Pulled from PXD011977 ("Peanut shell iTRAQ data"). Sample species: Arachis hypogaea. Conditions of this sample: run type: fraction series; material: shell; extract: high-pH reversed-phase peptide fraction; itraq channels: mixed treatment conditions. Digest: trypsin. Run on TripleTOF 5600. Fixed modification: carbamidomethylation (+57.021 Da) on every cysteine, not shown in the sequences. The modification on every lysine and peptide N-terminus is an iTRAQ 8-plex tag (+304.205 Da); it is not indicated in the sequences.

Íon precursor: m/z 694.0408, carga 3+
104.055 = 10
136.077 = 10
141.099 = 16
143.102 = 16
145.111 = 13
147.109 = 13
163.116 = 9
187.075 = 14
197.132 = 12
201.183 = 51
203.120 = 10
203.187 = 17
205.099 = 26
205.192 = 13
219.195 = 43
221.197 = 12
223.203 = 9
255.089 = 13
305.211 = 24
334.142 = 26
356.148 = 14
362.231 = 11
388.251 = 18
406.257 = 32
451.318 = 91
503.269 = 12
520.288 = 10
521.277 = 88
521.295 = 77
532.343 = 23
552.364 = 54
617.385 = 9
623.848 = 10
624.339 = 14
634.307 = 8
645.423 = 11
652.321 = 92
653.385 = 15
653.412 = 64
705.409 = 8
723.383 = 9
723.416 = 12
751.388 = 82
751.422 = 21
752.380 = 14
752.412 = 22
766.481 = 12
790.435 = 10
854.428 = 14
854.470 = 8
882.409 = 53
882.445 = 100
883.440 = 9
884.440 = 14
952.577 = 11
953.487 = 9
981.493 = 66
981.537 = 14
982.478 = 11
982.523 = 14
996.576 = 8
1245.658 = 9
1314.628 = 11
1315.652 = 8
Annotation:
451.318	y1 +K
552.364	y2 +T
653.412	y3 +T
952.577	y6 +GEI
406.257	b1 +T
521.295	b2 +N(+0.98)
652.321	b3 +M
751.388	b4 +V
882.445	b5 +M
981.493	b6 +V
1314.628	b9 +FGE
503.269	b2-H2O
634.307	b3-H2O
624.339	a3
104.055	Imm-M
305.211	intact tag
Possible sequences: {"TN(+0.98)MVMVFGEITTK": "99%"}
PTMs: deamidation on N2
Elemental formula: C78[13C]14H154N20[15N]2O27S2
Calculated monoisotopic mass: 2079.1206 Da
Share of listed intensity explained: 48%
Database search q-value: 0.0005
Order not fixed by the main ion series: G8-E9